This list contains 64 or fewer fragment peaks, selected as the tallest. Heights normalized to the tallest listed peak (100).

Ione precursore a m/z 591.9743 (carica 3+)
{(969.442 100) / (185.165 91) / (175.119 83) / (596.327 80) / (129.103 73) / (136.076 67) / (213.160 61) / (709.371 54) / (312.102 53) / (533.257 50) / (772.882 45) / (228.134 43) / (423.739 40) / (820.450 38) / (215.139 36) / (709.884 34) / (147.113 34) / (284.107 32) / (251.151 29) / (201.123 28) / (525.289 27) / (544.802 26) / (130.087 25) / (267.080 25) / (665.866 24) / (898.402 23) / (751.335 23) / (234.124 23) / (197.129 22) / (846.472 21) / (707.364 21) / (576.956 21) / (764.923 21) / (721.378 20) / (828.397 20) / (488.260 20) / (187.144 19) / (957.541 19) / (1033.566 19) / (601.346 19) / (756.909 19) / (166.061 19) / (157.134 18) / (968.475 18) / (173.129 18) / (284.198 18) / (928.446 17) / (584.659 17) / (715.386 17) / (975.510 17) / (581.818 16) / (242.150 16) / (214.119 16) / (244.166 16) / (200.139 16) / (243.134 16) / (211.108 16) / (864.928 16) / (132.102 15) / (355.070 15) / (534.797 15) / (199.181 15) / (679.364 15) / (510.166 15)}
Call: C(nem)KSEIIEHLANVHR (confident)
Molecular formula: C76H124N24O23S; Matched intensity: 23%; Cleavages seen: 9 of 13; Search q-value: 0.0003; From protein: non-specific serine/threonine protein kinase (sti, M9PI41); Position in protein: 970-983; Organism: Drosophila melanogaster; Neutral mass: 1772.901 Da; Residues the ladder does not order: C1-S3, N11-H13
Labelled peaks: 175.119: y1; 525.289: y4; 596.327: y5; 846.472: y7; 423.739: y7++; 975.510: y8; 488.260: y8++; 544.802: y9++; 601.346: y10++; 665.866: y11++; 928.446: b7; 533.257: b8++; 764.923: y13-NH3++

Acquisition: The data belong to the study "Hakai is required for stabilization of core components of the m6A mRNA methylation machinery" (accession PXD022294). The origin of the sample is Drosophila melanogaster. Experimental condition: strain: S2R+; material: cells; genotype: control knockdown (lacZ dsRNA). The digesting enzyme was trypsin. Spectra from Q Exactive Plus, fragmentation method HCD.